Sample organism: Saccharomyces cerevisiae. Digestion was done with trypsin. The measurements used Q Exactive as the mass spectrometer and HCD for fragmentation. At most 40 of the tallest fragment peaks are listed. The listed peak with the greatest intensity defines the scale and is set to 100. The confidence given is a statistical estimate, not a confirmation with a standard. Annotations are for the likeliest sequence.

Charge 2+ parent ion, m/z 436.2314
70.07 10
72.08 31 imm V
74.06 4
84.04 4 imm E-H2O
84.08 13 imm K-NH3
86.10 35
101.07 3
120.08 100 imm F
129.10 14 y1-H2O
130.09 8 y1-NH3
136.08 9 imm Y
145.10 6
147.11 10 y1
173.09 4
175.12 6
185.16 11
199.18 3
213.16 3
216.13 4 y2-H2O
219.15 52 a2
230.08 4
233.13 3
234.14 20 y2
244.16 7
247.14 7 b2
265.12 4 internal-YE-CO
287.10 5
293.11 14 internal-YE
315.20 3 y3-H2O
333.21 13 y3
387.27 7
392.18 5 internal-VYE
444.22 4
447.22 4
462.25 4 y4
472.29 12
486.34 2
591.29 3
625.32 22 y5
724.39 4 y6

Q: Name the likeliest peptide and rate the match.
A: FVYEVSK [0.99]